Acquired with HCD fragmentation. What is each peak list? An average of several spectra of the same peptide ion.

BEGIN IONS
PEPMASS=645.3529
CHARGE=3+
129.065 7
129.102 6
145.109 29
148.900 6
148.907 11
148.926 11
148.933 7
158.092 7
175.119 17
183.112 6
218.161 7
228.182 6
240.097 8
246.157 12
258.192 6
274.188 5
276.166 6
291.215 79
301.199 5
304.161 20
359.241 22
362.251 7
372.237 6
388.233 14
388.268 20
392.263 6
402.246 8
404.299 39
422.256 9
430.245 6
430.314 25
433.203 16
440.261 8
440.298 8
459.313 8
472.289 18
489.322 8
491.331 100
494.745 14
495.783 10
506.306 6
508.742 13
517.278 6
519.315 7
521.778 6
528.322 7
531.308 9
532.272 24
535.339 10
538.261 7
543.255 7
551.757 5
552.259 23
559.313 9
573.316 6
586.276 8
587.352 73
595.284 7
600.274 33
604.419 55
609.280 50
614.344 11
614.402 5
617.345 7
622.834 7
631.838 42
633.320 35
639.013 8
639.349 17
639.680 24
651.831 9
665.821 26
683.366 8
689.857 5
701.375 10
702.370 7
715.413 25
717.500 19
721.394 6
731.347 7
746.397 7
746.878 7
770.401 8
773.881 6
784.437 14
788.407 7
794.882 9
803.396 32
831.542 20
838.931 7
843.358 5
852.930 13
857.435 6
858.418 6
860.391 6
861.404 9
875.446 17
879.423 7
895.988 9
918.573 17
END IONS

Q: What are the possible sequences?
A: [iTRAQ4plex]-IIC[Carbamidomethyl]TSC[Carbamidomethyl]HSNLISLK[iTRAQ4plex]
Conf.: confident, 99%

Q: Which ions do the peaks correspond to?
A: 291.215 y1; 404.299 y2; 491.331 y3; 604.419 y4; 717.500 y5; 831.542 y6; 918.573 y7; 528.322 y8 2+; 702.370 y11 2+; 838.931 y13 2+; 258.192 b1; 531.308 b3; 879.423 b6; 508.742 b7 2+; 552.259 b8 2+; 609.280 b9 2+; 665.821 b10 2+; 274.188 y1-NH3; 519.315 y8-H2O 2+; 773.881 y12-NH3 2+; 614.344 b4-H2O; 701.375 b5-H2O; 861.404 b6-H2O; 543.255 b8-H2O 2+; 600.274 b9-H2O 2+; 639.349 p-H2O 3+; 639.680 p-NH3 3+; 145.109 cleaved tag

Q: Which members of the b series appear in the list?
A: b1, b3, b6, b7, b8, b9 and b10.

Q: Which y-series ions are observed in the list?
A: y1, y2, y3, y4, y5, y6, y7, y8, y11 and y13.

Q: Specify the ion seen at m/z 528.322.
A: What appears at m/z 528.322 is y8 2+, namely the last 8 residues (HSNLISLK), charge 2+.